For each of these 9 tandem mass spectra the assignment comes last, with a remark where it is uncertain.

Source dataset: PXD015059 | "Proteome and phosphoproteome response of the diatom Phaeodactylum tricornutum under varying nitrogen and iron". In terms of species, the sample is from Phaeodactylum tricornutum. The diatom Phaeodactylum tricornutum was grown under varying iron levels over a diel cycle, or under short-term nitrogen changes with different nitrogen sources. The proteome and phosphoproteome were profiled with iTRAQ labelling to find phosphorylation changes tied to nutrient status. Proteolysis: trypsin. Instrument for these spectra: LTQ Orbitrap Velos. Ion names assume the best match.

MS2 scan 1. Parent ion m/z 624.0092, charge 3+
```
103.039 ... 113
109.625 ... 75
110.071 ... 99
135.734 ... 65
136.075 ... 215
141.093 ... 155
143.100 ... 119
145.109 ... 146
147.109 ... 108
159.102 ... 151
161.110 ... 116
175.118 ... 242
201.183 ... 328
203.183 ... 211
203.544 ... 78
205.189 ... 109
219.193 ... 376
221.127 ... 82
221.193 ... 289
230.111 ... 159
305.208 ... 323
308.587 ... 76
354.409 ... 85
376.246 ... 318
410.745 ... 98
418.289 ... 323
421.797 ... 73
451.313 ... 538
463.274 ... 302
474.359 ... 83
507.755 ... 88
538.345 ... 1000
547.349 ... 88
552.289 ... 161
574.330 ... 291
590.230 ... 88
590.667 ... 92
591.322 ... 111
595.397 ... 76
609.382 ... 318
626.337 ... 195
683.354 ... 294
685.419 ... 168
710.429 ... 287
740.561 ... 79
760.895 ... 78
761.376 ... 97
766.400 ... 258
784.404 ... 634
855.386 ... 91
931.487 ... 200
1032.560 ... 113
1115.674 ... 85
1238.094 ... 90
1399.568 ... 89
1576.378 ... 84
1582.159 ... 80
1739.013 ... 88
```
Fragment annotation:
- 451.31: y1 +K[iTRAQ8plex]
- 538.35: y2 +S
- 609.38: y3 +A
- 710.43: y4 +T
- 463.27: b2 +[iTRAQ8plex]-SA
- 626.34: b3 +Y
- 683.35: b4 +G
- 784.40: b5 +T
- 931.49: b6 +F
- 410.75: y5-H2O++
- 766.40: b5-H2O
- 230.11: int TQ
- 136.08: immonium Y
- 305.21: tag ion
Possible sequences: {"[iTRAQ8plex]-SAYGTFTQTASK[iTRAQ8plex]": 0.98}
Theoretical neutral mass: 1869.0094 Da; Intensity explained: 45%; Bond coverage: 9 of 11; From protein: Mitochondrial carrier (PTTT1_LOCUS15778, A0A8J9X3F5); Taxon: Phaeodactylum tricornutum; Precursor neutral mass: 1869.006 Da

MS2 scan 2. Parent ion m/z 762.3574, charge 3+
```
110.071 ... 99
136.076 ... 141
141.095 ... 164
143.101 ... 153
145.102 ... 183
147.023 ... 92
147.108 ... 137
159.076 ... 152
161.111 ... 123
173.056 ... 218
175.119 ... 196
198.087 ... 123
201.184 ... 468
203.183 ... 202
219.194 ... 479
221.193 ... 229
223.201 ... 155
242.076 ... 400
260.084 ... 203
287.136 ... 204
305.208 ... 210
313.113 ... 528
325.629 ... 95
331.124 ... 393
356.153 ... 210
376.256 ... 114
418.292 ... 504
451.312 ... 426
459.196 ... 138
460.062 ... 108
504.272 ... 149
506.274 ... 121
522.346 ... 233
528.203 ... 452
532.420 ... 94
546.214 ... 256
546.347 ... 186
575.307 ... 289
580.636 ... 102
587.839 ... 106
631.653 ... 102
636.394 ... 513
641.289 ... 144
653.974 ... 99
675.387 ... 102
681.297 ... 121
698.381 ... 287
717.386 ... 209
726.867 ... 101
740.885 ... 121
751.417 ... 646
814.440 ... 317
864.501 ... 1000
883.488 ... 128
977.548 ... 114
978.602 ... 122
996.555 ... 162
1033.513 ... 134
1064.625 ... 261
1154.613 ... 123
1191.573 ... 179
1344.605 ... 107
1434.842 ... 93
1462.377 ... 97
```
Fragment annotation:
- 175.12: y1 +R
- 504.27: y4 +ETV
- 575.31: y5 +A
- 717.39: y7 +AA
- 814.44: y8 +P
- 418.29: b1 +[iTRAQ8plex]-L
- 546.35: b2 +Q
- 675.39: b3 +E
- 1033.51: b6 +NED
- 1191.57: b8 +SA
- 996.56: y10-H3PO4
- 1154.61: y12-H3PO4
- 305.21: tag ion
Possible sequences: {"[iTRAQ8plex]-LQENEDSALS[Phospho]PAAAETVR": 0.90}
Theoretical neutral mass: 2284.0891 Da; Intensity explained: 20%; Bond coverage: 10 of 17; From protein: Uncharacterized protein (PTTT1_LOCUS2237, A0A8J9SDF0); Taxon: Phaeodactylum tricornutum; Precursor neutral mass: 2284.050 Da

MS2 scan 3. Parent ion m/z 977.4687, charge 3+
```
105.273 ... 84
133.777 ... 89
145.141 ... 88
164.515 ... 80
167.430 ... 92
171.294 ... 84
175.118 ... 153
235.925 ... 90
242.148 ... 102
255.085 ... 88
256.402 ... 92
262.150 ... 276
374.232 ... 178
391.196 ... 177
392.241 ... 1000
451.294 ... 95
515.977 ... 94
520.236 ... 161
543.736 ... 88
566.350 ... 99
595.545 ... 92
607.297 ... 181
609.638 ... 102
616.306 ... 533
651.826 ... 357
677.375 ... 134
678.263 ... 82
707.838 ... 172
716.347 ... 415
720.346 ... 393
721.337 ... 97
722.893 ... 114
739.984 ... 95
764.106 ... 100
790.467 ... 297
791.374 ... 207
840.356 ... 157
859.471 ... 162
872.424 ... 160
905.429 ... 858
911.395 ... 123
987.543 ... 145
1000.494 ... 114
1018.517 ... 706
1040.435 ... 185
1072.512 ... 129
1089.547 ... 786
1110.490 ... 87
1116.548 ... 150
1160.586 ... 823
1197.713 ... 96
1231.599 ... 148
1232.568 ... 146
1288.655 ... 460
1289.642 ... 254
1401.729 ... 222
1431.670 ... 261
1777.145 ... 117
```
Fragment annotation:
- 175.12: y1 +R
- 262.15: y2 +S
- 391.20: y3 +E
- 520.24: y4 +E
- 720.35: y6 +SL
- 791.37: y7 +A
- 905.43: y8 +N
- 1018.52: y9 +I
- 1089.55: y10 +A
- 1160.59: y11 +A
- 1288.66: y12 +Q
- 1401.73: y13 +L
- 392.24: b1 +[iTRAQ8plex]-S
- 677.38: b4 +PST
- 790.47: b5 +L
- 1000.49: y9-H2O
- 1072.51: y10-NH3
- 859.47: b6-H3PO4
- 987.54: b7-H3PO4
- 1231.60: b9-H3PO4
- 1431.67: b11-H3PO4
- 242.15: int LQ
Possible sequences: {"[iTRAQ8plex]-SPSTLS[Phospho]QEDAELQAAINASLEESR": 0.98}
Theoretical neutral mass: 2929.3861 Da; Intensity explained: 60%; Bond coverage: 15 of 23; From protein: Uncharacterized protein (PHATRDRAFT_47461, B7G3G2); Taxon: Phaeodactylum tricornutum; Precursor neutral mass: 2929.384 Da

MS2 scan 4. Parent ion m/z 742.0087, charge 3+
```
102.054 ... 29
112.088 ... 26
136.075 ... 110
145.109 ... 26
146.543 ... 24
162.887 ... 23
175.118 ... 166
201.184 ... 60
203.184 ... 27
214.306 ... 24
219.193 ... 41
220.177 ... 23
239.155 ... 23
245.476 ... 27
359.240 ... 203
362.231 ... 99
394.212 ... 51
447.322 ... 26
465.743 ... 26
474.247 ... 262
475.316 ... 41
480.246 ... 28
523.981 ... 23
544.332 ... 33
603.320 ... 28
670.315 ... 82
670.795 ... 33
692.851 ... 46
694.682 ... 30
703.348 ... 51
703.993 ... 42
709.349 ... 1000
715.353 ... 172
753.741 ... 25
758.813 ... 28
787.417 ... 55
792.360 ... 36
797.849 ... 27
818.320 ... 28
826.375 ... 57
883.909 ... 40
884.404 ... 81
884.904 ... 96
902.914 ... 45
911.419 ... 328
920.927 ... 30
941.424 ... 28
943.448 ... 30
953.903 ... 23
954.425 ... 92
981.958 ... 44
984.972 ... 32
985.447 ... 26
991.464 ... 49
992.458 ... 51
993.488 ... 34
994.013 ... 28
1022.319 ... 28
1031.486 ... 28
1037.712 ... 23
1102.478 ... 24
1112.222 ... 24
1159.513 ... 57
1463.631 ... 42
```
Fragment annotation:
- 175.12: y1 +R
- 359.24: y3 +LA
- 603.32: y5 +ED
- 474.25: y8++ +STR
- 670.32: y12++
- 362.23: b1 +[iTRAQ8plex]-G
- 475.32: b2 +I
- 465.74: y8-NH3++
- 1159.51: y11-NH3
- 826.38: y15-H3PO4++
- 544.33: b3-H3PO4
- 787.42: b5-H3PO4
- 884.40: b14-H3PO4++
- 447.32: a2
- 709.35: p-H3PO4+++
- 102.05: immonium E
- 112.09: immonium R-NH3
- 136.08: immonium Y
- 884.90: b14-H3PO4++ M+1
Possible sequences: {"[iTRAQ8plex]-GIS[Phospho]NEYGGDSTREDLAR": 0.99}
Theoretical neutral mass: 2223.0112 Da; Intensity explained: 56%; Bond coverage: 7 of 16; From protein: histone deacetylase (PHATRDRAFT_50482, B7GE87); Taxon: Phaeodactylum tricornutum; Precursor neutral mass: 2223.004 Da

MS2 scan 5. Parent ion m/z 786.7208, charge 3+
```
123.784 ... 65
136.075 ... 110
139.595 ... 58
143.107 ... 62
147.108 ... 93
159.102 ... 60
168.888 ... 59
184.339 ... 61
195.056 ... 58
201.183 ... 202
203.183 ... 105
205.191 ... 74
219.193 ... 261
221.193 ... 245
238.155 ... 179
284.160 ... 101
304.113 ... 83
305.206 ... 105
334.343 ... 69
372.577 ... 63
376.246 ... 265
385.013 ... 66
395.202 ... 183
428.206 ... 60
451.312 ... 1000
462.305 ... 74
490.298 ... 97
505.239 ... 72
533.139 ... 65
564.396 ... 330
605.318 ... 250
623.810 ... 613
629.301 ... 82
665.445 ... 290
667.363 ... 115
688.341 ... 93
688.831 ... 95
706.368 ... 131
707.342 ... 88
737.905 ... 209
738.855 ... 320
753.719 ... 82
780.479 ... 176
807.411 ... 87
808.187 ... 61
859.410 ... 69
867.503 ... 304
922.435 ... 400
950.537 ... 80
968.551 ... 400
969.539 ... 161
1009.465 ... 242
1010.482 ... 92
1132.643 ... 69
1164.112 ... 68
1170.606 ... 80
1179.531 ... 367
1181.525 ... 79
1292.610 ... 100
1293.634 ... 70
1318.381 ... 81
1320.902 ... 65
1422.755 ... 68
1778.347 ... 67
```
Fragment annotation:
- 451.31: y1 +K[iTRAQ8plex]
- 564.40: y2 +I
- 665.45: y3 +T
- 780.48: y4 +D
- 867.50: y5 +S
- 968.55: y6 +T
- 376.25: b1 +[iTRAQ8plex]-A
- 490.30: b2 +N
- 605.32: b3 +D
- 706.37: b4 +T
- 807.41: b5 +T
- 922.44: b6 +D
- 1009.47: b7 +S
- 950.54: y6-H2O
- 688.34: b4-H2O
- 1179.53: b9-H3PO4
- 1292.61: b10-H3PO4
- 304.11: int TDS
Possible sequences: {"[iTRAQ8plex]-ANDTTDSTS[Phospho]ITSDTIK[iTRAQ8plex]": 0.65, "[iTRAQ8plex]-ANDTTDST[Phospho]SITSDTIK[iTRAQ8plex]": 0.35}
Positional isomers that this scan does not fully resolve.
From protein: Translation initiation factor beta propellor-like domain-containing protein (PHATRDRAFT_48306, B7G6P3); Taxon: Phaeodactylum tricornutum; Precursor neutral mass: 2357.141 Da

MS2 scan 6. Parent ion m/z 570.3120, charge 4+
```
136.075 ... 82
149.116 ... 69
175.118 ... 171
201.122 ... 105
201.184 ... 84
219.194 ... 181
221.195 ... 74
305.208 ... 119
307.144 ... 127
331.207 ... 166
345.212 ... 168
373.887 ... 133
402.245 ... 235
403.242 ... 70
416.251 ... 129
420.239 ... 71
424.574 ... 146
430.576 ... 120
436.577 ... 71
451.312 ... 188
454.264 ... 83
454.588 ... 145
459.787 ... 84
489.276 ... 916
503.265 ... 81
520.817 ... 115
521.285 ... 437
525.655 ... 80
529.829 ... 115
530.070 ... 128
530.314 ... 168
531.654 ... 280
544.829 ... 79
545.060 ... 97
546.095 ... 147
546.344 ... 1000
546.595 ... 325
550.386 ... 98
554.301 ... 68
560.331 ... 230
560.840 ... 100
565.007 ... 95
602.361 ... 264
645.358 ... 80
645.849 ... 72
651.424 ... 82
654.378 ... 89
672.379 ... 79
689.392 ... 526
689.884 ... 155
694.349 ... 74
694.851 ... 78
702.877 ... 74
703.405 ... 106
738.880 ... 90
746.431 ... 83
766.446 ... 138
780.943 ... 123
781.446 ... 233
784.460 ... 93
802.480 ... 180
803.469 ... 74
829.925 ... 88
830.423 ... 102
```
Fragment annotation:
- 175.12: y1 +R
- 331.21: y3 +VG
- 402.25: y4 +A
- 489.28: y5 +S
- 602.36: y6 +L
- 689.39: y7 +S
- 802.48: y8 +L
- 554.30: y13+++
- 521.29: b2 +[iTRAQ8plex]-SE
- 738.88: b8++
- 784.46: y8-H2O
- 560.33: b5-H3PO4++
- 654.38: b7-H3PO4++
- 694.35: b7-H2O++
- 694.85: b7-NH3++
- 689.88: b8-H3PO4++
- 746.43: b9-H3PO4++
- 829.93: b10-H2O++
- 830.42: b10-NH3++
- 201.12: int LS
Possible sequences: {"[iTRAQ8plex]-SEPS[Phospho]K[iTRAQ8plex]STALSLSAVGR": 0.70, "[iTRAQ8plex]-SEPSK[iTRAQ8plex]S[Phospho]TALSLSAVGR": 0.20, "[iTRAQ8plex]-SEPSK[iTRAQ8plex]ST[Phospho]ALSLSAVGR": 0.10}
Positional isomers that this scan does not fully resolve.
From protein: Peptidase S59 domain-containing protein (PTTT1_LOCUS11406, A0A8J9T8E7); Taxon: Phaeodactylum tricornutum; Precursor neutral mass: 2277.219 Da

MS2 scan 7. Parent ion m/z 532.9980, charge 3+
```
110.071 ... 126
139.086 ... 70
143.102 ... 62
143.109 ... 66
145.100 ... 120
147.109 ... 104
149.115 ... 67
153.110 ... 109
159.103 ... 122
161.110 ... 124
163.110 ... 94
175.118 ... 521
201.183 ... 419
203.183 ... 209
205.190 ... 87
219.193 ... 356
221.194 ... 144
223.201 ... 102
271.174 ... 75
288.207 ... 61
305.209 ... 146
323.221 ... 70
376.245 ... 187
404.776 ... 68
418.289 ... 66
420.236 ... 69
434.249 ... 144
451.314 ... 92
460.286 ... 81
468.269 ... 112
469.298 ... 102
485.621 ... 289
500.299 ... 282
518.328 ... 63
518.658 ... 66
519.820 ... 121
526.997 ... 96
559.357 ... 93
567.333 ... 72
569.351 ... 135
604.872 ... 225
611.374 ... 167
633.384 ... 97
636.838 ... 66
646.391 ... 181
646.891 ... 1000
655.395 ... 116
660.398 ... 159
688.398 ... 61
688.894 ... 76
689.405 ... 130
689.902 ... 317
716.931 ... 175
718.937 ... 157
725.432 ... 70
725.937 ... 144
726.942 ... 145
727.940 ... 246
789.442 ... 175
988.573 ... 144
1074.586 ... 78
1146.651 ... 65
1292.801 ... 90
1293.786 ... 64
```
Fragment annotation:
- 175.12: y1 +R
- 460.29: y4 +ATI
- 559.36: y5 +V
- 660.40: y6 +T
- 789.44: y7 +E
- 611.37: y8++ +K[iTRAQ8plex]
- 376.25: b1 +[iTRAQ8plex]-A
- 404.78: b2++ +K[iTRAQ8plex]
- 469.30: b3++ +E
- 519.82: b4++ +T
- 569.35: b5++ +V
- 604.87: b6++ +A
- 655.40: b7++ +T
- 271.17: y2-NH3
- 646.39: b7-H2O++
- 646.89: b7-NH3++
- 527.00: p-H2O+++
- 305.21: tag ion
Possible sequences: {"[iTRAQ8plex]-AK[iTRAQ8plex]ETVATIR": 0.99}
Theoretical neutral mass: 1595.9820 Da; Intensity explained: 38%; Bond coverage: 8 of 8; From protein: TNase-like domain-containing protein (PHATRDRAFT_50440, B7GE46); Taxon: Phaeodactylum tricornutum; Precursor neutral mass: 1595.972 Da

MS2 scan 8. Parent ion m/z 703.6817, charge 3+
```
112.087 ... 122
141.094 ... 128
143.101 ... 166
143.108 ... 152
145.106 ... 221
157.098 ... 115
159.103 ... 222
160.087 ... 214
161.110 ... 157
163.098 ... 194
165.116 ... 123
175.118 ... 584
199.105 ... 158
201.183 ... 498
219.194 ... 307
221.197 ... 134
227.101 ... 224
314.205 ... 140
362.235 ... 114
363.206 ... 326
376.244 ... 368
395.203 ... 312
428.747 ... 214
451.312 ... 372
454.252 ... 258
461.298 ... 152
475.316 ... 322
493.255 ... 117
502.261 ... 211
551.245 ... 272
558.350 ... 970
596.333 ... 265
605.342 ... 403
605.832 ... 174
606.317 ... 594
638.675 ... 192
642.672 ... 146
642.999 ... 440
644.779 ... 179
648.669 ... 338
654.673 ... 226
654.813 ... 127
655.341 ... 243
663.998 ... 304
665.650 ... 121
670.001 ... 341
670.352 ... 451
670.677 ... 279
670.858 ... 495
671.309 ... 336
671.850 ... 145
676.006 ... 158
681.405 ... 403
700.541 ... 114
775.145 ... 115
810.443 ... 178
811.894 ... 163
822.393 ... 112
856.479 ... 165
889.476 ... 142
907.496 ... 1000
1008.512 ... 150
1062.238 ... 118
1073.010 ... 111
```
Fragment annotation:
- 451.31: y1 +K[iTRAQ8plex]
- 681.41: y3 +TE
- 810.44: y4 +E
- 907.50: y5 +P
- 454.25: y5++
- 376.24: b1 +[iTRAQ8plex]-A
- 475.32: b2 +V
- 889.48: y5-H2O
- 558.35: b3-H3PO4
- 822.39: b5-H2O
- 856.48: b6-H3PO4
Possible sequences: {"[iTRAQ8plex]-AVT[Phospho]PSNM[Oxidation]TPETEK[iTRAQ8plex]": 0.98}
Theoretical neutral mass: 2108.0322 Da; Intensity explained: 26%; Bond coverage: 6 of 12; From protein: PROP1-like PPR domain-containing protein (PHATRDRAFT_44446, B7FU50); Taxon: Phaeodactylum tricornutum; Precursor neutral mass: 2108.023 Da

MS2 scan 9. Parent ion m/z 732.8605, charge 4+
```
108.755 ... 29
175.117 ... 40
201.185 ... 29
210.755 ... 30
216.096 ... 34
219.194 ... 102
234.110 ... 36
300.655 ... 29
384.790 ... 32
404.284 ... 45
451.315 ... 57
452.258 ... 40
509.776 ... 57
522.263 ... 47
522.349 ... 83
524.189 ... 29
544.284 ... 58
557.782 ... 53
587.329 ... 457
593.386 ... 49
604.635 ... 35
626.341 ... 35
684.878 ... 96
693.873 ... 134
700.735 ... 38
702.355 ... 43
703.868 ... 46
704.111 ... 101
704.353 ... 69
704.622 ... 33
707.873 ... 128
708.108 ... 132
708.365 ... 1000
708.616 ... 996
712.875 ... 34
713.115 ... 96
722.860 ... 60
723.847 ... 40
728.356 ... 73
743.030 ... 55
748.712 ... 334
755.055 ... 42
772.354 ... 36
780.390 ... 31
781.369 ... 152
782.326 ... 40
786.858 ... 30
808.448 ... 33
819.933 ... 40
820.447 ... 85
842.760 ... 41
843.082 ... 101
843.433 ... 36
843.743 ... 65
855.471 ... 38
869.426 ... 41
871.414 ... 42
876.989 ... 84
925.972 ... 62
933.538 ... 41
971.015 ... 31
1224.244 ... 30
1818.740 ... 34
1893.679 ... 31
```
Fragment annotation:
- 175.12: y1 +R
- 587.33: y5
- 702.36: y6 +D
- 693.87: y9++ +K[iTRAQ8plex]HD
- 404.28: b1 +[iTRAQ8plex]-V
- 452.26: b5++
- 509.78: b6++ +D
- 743.03: b13+++
- 781.37: b14+++ +D
- 544.28: b7-H3PO4++
- 722.86: b10-H3PO4++
- 708.37: p-H3PO4++++
- 728.36: p-H2O++++
- 708.62: p-H3PO4++++ M+1
Possible sequences: {"[iTRAQ8plex]-VLDRDDS[Phospho]ELDK[iTRAQ8plex]HDDPFAPR": 0.90}
Theoretical neutral mass: 2927.4276 Da; Intensity explained: 53%; Bond coverage: 7 of 18; From protein: ABC transporter domain-containing protein (PHATRDRAFT_31433, B7FRB6); Taxon: Phaeodactylum tricornutum; Precursor neutral mass: 2927.413 Da